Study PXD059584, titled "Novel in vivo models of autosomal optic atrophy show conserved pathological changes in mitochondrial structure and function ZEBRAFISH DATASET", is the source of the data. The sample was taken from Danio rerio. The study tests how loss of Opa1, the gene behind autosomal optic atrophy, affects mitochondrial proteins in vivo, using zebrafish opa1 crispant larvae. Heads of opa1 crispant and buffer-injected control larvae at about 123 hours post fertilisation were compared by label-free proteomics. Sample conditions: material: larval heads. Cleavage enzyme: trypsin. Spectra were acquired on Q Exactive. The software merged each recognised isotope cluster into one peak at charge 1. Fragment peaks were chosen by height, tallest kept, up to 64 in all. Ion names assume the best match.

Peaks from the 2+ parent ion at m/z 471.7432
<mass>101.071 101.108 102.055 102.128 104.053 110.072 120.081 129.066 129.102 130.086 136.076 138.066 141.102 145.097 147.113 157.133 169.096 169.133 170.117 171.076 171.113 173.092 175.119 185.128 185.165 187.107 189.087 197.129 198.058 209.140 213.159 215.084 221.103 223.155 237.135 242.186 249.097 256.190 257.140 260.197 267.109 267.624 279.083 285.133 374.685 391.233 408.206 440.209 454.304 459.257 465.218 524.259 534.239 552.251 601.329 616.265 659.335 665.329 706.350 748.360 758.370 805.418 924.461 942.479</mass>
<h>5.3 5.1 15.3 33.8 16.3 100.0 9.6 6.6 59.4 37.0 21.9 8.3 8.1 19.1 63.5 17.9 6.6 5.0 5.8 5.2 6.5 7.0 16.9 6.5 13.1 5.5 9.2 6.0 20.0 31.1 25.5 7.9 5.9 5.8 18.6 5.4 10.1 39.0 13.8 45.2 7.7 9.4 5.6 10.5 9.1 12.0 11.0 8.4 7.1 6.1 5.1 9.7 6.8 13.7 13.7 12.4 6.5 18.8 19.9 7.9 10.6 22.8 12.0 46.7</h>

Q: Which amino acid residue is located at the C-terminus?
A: Lysine (K).

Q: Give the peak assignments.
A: [(147.113, "y1"), (391.233, "y3"), (706.350, "y6"), (805.418, "y7"), (237.135, "b2"), (465.218, "b4"), (552.251, "b5"), (129.102, "y1-18"), (130.086, "y1-17"), (534.239, "b5-18"), (267.624, "b5-18(2+)"), (209.140, "a2"), (524.259, "a5"), (942.479, "precursor"), (101.108, "immonium K"), (110.072, "immonium H"), (120.081, "immonium F")]

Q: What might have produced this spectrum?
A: HVNNSPFK, very high

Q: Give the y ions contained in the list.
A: y1, y3, y6 and y7.

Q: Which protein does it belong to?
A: Filamin-C isoform X1 (flnca, A0AC58IZ27), residues 2016 to 2023.

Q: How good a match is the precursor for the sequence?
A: The m/z should be 471.7432 in theory, so the error is -0.1 ppm.

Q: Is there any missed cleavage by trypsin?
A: Missed cleavages: none.